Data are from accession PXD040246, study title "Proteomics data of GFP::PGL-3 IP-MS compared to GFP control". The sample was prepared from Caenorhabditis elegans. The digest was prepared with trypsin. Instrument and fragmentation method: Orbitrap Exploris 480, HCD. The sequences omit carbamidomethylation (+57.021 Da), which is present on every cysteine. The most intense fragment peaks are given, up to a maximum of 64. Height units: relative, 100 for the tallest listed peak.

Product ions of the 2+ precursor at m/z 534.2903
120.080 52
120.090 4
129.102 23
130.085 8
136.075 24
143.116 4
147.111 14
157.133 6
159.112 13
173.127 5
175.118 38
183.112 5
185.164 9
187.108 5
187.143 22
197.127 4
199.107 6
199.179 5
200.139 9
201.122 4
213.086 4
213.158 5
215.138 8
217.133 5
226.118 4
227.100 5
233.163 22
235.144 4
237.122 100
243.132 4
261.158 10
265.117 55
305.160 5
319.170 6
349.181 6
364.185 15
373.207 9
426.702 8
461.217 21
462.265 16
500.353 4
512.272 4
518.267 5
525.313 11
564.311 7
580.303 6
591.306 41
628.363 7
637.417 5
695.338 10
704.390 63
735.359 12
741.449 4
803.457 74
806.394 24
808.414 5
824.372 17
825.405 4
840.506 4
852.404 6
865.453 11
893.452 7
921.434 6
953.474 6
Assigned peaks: y1 +R (175.118) | y3 +SS (349.181) | y4 +I (462.265) | y5 +E (591.306) | y6 +I (704.390) | y7 +V (803.457) | b2 +TY (265.117) | b3 +V (364.185) | b8 (893.452) | a2 (237.122) | internal IS-CO (173.127) | internal IS-H2O (183.112) | internal VI-CO (185.164) | internal IS (201.122) | internal VI (213.158) | internal IE-CO (215.138) | internal IE (243.132) | imm(Y) (136.075)
Proposed sequence: TYVIEISSR
Conf.: 0.99
Modified residues: none
Chemical formula: C47H78N12O16
Matched intensity: 52%
Backbone bonds with an ion: 6 of 8
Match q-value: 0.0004
Source protein: Integrator complex subunit 5 (ints-5, Q9U267)
Residues: 242-250
Organism: Caenorhabditis elegans
Neutral mass: 1066.566 Da
Residues whose order the peaks leave open: T1-Y2